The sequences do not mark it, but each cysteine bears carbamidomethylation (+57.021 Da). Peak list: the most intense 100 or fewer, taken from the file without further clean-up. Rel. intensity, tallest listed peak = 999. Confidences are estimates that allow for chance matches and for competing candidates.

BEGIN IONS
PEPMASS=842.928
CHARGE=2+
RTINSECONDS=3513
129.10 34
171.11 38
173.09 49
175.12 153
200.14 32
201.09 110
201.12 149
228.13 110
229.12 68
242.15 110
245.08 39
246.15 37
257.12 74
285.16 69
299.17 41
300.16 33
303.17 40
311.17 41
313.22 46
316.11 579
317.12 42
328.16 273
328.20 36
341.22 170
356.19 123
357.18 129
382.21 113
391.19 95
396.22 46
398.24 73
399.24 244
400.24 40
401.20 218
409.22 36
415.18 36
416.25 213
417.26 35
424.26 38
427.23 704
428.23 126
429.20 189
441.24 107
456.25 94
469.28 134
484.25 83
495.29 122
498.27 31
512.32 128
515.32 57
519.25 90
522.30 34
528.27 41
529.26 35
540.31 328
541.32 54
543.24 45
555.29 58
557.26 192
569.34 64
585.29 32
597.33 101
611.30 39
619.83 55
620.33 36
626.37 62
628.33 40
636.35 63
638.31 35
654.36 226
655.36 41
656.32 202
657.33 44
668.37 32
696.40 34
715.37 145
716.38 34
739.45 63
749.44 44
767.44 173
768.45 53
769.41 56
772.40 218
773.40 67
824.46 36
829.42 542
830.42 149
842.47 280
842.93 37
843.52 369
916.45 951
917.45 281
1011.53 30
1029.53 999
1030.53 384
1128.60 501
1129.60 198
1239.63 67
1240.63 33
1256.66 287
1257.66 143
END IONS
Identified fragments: y1 +R (175.12); y3 +TD (391.19); y4 +Q (519.25); y6 +PV (715.37); y7 +G (772.40); y8 +G (829.42); y9 +S (916.45); y10 +L (1029.53); y11 +V (1128.60); y12 +Q (1256.66); b2 +AE (201.09); b3 +D (316.11); b4 +I (429.20); b5 +Q (557.26); b6 +V (656.32); b7 +L (769.41); y10-H2O (1011.53); y12-NH3 (1239.63); y12-H2O++ (619.83); b6-H2O (638.31); a2 (173.09); a4 (401.20); a5 (529.26); a6 (628.33); p++ (842.93); int QV-CO (200.14); int LS (201.12); int QV (228.13); int DI (229.12); int IQ (242.15); int ED (245.08); int GGPV (311.17); int IQV (341.22); int DIQ (357.18); int GPVQ (382.21); int DIQV (456.25); b3 isotope (317.12); y12-H2O++ isotope (620.33); b6 isotope (657.33); y6 isotope (716.38); y7 isotope (773.40); y8 isotope (830.42); y9 isotope (917.45); y10 isotope (1030.53); y11 isotope (1129.60); y12-NH3 isotope (1240.63); y12 isotope (1257.66)
Match: AEDIQVLSGGPVQTDR [99%]
Mods: none
Chemical formula: C70H117N21O27
Intensity explained: 61%
Bonds covered: 12 of 15
Order not shown by the fragments: A1-E2, P11-V12, T14-D15

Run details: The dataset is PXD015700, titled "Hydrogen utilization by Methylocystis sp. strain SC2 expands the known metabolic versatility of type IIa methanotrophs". The material is from Methylocystis hydrogenophila. The study tests whether the type IIa methanotroph Methylocystis sp. strain SC2 can use hydrogen together with methane to raise biomass and protein yield. Cultures were grown at different CH4/O2 ratios with or without added H2, and their proteomes were compared by label-free proteomics. Sample details: strain: SC2; material: cells. Protease for the digest: trypsin. The peptides were measured on Q Exactive.